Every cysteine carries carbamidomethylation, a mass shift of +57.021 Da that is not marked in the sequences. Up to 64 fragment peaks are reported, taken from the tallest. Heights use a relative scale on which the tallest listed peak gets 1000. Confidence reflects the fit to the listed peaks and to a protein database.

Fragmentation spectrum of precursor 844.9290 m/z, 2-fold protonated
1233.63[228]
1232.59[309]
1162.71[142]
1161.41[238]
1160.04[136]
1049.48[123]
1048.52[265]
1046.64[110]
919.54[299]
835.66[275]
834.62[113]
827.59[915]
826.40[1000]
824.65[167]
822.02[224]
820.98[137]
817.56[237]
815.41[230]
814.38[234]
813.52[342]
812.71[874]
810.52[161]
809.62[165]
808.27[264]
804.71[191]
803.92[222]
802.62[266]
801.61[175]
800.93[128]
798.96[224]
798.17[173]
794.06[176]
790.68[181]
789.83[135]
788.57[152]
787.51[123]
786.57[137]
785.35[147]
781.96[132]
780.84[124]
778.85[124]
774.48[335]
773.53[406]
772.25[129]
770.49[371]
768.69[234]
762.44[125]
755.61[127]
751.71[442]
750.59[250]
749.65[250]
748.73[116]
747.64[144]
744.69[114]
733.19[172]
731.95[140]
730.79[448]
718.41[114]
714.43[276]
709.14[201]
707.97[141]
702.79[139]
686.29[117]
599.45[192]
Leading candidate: GSALKALEGEAEWEAK
Reliability: 0.90
Elemental formula: C74H117N19O26; Calculated monoisotopic mass: 1687.8417 Da; Intensity explained: 12%; Cleavages seen: 4 of 15; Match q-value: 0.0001; Neutral mass: 1687.843 Da
Peak labels: 770.49 (b8), 1232.59 (y11), 919.54 (y8), 1048.52 (y9), 1161.41 (y10), 1233.63 (y11 M+1), 1049.48 (y9 M+1)

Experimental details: enzyme=trypsin. Instrument: LTQ Orbitrap Elite; fragmentation: CID. MS2 resolution: low (0.5 m/z tolerance).